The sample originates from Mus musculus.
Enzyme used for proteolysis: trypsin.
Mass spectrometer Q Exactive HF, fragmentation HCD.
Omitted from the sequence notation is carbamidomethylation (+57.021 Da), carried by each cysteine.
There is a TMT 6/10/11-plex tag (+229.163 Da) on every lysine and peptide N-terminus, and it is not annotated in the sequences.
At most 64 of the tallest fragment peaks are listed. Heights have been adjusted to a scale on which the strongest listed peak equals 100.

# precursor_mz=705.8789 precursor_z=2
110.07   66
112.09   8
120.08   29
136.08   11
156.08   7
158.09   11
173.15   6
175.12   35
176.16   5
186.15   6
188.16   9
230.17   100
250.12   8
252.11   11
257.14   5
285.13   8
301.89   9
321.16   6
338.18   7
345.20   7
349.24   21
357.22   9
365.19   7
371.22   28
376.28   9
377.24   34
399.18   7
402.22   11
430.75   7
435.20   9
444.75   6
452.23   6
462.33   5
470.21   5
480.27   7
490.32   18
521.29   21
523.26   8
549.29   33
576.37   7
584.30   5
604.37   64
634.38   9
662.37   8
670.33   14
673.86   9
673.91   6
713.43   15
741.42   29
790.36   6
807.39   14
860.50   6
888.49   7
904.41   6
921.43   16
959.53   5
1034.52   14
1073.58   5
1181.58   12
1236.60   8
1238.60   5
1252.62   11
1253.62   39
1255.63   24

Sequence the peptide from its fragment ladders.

Since the precursor at m/z 705.8789 has charge 2+, its neutral mass is 1409.743 Da.

The y series is read from the C-terminus and starts from water plus a proton (19.018):
y1 175.12: +156.10 = R
y2 338.18: +163.06 = Y
y3 452.23: +114.05 = N
y4 523.26: +71.03 = A
y5 670.33: +147.07 = F
y6 807.39: +137.06 = H
y7 921.43: +114.04 = N
y8 1034.52: +113.09 = L/I
How far from the last y ion to MH+? 376.23 = F with the terminal +229.16

b ions, from the N-terminus, starting at a proton (1.007):
b1 377.24: +376.23 = F with the terminal +229.16
b2 490.32: +113.08 = L/I
b3 604.37: +114.05 = N
b4 741.42: +137.05 = H
b5 888.49: +147.07 = F
b6 959.53: +71.04 = A
b7 1073.58: +114.05 = N
Subtracting water and the last b ion from MH+: 319.16 = a gap that fits R + Y (order open)

The matched peptide reads FLNHFANYR and has a calculated mass of 1409.741 Da. Note that the steps do not separate L from I.

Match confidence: 0.99
Peak identities: y1 175.12, y2 338.18, y3 452.23, y4 523.26, y5 670.33, y6 807.39, y7 921.43, y8 1034.52, b1 377.24, b2 490.32, b3 604.37, b4 741.42, b4²⁺ 371.22, b5 888.49, b5²⁺ 444.75, b6 959.53, b6²⁺ 480.27, b7 1073.58, y1-NH3 158.09, y2-NH3 321.16, y3-NH3 435.20, y6-NH3 790.36, y7-NH3 904.41, a1 349.24, a2 462.33, a3 576.37, a4 713.43, a5 860.50, int. NH 252.11, int. HF-CO 257.14, int. HF 285.13, int. LNH 365.19, int. NHF 399.18, int. NHFA 470.21, imm H 110.07, imm R-NH3 112.09, imm F 120.08, imm Y 136.08, whole tag 230.17